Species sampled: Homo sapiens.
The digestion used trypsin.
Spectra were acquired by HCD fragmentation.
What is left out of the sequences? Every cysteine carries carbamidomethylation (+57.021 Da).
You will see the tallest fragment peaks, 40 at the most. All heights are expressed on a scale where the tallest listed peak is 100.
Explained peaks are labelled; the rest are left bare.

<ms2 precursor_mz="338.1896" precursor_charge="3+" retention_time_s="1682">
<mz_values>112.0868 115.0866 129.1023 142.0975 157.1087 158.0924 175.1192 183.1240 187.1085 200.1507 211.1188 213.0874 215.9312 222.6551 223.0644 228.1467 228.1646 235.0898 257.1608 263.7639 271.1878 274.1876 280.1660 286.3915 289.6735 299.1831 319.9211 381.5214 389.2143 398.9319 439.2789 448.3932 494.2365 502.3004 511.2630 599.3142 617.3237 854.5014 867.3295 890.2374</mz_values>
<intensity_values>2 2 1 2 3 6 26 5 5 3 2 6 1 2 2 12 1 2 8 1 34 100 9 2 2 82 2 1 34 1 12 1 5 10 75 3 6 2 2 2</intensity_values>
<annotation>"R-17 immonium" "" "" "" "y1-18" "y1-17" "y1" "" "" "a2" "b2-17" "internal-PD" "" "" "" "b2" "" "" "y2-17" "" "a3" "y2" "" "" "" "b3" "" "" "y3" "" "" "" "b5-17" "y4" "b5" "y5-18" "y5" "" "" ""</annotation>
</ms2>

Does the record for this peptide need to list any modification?
None.

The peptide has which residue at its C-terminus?
Arginine, written R.

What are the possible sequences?
1. RAAPDLDVR (prob. 99%)

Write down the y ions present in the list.
y1, y2, y3, y4 and y5.

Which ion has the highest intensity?
You are looking at y2 at m/z 274.1876, which corresponds to the last 2 residues (VR), charge 1+.